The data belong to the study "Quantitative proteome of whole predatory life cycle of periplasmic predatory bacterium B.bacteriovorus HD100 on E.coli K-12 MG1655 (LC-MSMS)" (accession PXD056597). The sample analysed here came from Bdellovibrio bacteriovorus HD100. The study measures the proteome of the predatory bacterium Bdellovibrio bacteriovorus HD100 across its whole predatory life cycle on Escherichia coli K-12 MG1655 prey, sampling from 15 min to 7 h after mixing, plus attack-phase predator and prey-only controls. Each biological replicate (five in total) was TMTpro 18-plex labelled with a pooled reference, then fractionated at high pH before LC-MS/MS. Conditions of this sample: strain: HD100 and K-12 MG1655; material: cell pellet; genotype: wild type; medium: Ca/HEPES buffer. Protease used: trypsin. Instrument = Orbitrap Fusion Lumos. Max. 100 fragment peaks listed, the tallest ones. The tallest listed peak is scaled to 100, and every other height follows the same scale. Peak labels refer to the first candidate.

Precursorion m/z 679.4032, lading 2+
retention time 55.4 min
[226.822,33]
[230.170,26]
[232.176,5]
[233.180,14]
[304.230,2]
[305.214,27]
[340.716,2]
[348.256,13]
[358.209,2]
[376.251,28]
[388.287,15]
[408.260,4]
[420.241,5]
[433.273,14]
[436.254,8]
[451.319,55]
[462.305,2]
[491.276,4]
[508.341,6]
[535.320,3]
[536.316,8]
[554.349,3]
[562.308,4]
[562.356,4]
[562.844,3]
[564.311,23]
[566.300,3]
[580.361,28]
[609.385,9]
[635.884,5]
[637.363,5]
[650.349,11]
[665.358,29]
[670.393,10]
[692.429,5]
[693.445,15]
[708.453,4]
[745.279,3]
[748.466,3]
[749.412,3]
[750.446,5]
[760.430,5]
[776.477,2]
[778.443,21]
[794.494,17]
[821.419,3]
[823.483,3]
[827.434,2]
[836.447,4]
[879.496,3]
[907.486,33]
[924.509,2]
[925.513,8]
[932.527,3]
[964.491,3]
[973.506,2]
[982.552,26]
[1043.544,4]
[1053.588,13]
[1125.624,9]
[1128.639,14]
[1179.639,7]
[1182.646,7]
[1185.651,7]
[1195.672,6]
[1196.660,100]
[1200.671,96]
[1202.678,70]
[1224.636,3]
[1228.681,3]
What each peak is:
| m/z | ion |
|---|---|
| 305.214 | tag ion |
| 348.256 | a1 |
| 376.251 | b1 |
| 433.273 | b2 |
| 451.319 | y1 |
| 536.316 | a3 |
| 562.356 | y2-18 |
| 564.311 | b3 |
| 580.361 | y2 |
| 637.363 | a4 |
| 665.358 | b4 |
| 670.393 | p-18^2 |
| 693.445 | y3 |
| 750.446 | a5 |
| 760.430 | b5-18 |
| 776.477 | y4-18 |
| 778.443 | b5 |
| 794.494 | y4 |
| 879.496 | a6 |
| 907.486 | b6 |
| 982.552 | y6 |
Top candidate: (+304.21)-AGMTLEK(+304.21)
Confidence: confident
Modifications: a TMTpro tag on the N-terminus and a TMTpro tag on K7; Precursor mass error: -1.0 ppm; Share of listed intensity explained: 40%; Backbone bonds with an ion: 6 of 6; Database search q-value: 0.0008; Organism: Bdellovibrio bacteriovorus